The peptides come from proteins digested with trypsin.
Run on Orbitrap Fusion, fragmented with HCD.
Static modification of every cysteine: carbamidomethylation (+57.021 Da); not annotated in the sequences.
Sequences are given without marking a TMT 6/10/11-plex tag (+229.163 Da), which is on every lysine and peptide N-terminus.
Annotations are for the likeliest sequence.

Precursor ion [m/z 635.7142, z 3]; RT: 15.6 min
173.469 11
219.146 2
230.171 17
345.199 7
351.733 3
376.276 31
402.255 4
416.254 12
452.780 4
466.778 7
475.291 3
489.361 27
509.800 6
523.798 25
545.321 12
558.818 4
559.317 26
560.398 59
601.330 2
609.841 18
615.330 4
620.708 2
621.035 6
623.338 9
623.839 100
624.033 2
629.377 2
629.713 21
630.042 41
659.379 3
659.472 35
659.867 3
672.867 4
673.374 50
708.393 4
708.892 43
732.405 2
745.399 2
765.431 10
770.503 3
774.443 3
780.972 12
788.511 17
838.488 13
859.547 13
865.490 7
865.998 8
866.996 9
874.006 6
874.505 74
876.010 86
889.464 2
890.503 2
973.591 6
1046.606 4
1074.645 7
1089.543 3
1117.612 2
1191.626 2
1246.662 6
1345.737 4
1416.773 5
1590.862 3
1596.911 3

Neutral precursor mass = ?
1904.121 Da, obtained as 3 × (m/z − 1.00728).

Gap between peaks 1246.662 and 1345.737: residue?
It works out to 99.075, which fits valine (V) (residue mass 99.068).

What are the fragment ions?
376.276: y1+
489.361: y2+
560.398: y3+
659.472: y4+
788.511: y5+
859.547: y6+
973.591: y7+
1074.645: y8+
780.972: y10++
345.199: b1+
351.733: b2++
416.254: b3++
466.778: b4++
523.798: b5++
559.317: b6++
1246.662: b7+
623.839: b7++
1345.737: b8+
673.374: b8++
1416.773: b9+
708.892: b9++
765.431: b10++
770.503: y5-H2O+
615.330: b7-NH3++
629.713: prec-H2O+++
630.042: prec-NH3+++
230.171: cleaved tag

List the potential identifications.
DKETNAEVAIK
Probability correct: 99%

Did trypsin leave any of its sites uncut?
Missed cleavages: 1; C-terminal to K2.